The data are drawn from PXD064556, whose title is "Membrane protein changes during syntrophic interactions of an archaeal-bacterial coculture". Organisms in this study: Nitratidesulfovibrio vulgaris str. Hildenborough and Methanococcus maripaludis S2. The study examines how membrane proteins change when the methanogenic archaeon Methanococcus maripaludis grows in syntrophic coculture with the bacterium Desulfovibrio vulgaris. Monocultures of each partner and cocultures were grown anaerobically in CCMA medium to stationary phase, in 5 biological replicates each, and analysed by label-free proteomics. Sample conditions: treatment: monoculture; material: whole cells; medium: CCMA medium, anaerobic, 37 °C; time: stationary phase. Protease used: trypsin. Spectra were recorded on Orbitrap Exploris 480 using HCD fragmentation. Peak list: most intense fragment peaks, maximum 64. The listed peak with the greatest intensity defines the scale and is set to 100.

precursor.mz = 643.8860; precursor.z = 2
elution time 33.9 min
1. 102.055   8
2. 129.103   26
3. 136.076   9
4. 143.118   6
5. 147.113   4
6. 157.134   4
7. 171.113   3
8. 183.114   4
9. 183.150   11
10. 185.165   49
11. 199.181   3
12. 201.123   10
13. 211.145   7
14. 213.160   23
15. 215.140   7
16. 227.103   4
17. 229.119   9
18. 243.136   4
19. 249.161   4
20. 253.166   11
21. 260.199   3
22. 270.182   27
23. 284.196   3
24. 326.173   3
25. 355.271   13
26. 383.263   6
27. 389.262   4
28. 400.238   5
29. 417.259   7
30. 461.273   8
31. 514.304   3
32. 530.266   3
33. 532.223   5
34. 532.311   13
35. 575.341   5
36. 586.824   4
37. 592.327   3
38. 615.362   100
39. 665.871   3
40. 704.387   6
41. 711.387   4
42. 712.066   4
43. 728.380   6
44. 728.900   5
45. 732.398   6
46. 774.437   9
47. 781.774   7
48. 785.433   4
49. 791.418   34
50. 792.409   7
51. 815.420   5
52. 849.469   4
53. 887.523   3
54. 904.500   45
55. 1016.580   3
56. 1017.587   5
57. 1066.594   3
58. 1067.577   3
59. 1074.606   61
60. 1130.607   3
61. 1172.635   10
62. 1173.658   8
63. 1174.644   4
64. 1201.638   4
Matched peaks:
  102.06 imm(E)
  129.10 y1-H2O
  143.12 GI-CO internal
  147.11 y1
  171.11 GI internal
  183.11 LS-H2O internal
  185.17 a2
  201.12 LS internal
  213.16 b2
  260.20 y2
  270.18 b3
  284.20 GIL internal
  355.27 y3-H2O
  383.26 b4
  575.34 y5
  704.39 y6
  791.42 y7
  904.50 y8
  1017.59 y9
  1074.61 y10
Hits:
* LVGILSESDIIK | 0.75
* LVGLLSESDIIK | 0.25
Mass alone cannot separate the I and L versions.
Precursor neutral mass: 1285.757 Da
Probable second peptide in the scan: IDPLTMEKLSLKAGDAIEIAGKEK/4 at m/z 643.36, with b2 229.12, b3 326.17, y4 461.27, y5 532.31, y7 774.44, y8 887.52, y11 1130.61, y12 1201.64